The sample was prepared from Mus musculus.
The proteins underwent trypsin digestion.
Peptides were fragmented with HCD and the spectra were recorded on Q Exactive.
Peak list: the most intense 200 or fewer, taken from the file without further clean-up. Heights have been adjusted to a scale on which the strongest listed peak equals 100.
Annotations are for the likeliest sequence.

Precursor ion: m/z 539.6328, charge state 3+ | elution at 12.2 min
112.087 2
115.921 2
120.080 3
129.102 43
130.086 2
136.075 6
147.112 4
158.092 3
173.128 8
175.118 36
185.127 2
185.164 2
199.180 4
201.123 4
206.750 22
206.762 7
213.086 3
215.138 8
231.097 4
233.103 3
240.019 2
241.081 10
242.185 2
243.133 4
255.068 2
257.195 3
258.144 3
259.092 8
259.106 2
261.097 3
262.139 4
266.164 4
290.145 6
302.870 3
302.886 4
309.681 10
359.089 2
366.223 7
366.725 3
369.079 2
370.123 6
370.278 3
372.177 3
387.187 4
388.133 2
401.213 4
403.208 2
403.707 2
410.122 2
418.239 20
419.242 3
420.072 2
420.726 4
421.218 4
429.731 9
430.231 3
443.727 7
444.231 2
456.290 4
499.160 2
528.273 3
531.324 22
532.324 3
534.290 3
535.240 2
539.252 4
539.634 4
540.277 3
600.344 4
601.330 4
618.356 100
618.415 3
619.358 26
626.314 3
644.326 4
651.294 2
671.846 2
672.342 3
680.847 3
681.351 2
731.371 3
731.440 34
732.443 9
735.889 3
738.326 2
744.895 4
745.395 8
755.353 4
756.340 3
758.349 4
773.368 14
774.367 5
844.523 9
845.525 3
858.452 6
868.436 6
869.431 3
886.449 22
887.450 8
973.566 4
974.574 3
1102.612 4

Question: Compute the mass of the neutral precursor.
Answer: Take the m/z, subtract 1.00728, multiply what remains by 3, and you get 1615.877 Da.

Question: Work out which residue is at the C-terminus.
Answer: R, arginine.

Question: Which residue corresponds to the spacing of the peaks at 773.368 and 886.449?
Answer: The gap comes to 113.081. The residue that fits is leucine or isoleucine (L/I), residue mass 113.084.

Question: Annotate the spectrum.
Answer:
112.09  R-NH3 immonium
129.10  b2(2+)
158.09  y1-NH3
173.13  int. IS-CO
175.12  y1
201.12  int. IS
215.14  int. EL-CO
231.10  int. EE-CO
241.08  int. EE-H2O
242.19  int. LK
243.13  int. EL
257.20  b2
258.14  b4(2+)
259.09  int. EE
266.16  y4(2+)
290.15  y2
309.68  y5(2+)
366.22  y6(2+)
366.73  y6(2+) iso1
370.12  int. EEE-H2O
372.18  int. EEL
387.19  b6(2+)
388.13  int. EEE
401.21  y3-NH3
418.24  y3
419.24  y3 iso1
443.73  b7(2+)
444.23  b7(2+) iso1
531.32  y4
532.32  y4 iso1
539.63  parent(3+)
600.34  y5-H2O
601.33  y5-NH3
618.36  y5
619.36  y5 iso1
626.31  b5-H2O
644.33  b5
671.85  y11-H2O(2+)
672.34  y11-NH3(2+)
680.85  y11(2+)
681.35  y11(2+) iso1
731.44  y6
732.44  y6 iso1
735.89  y12-H2O(2+)
744.90  y12(2+)
755.35  b6-H2O
756.34  b6-NH3
773.37  b6
774.37  b6 iso1
844.52  y7
845.53  y7 iso1
858.45  a7
868.44  b7-H2O
886.45  b7
887.45  b7 iso1
973.57  y8
974.57  y8 iso1
1102.61  y9

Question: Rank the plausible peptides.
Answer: KKEEEELISLKDR
P(correct): 99%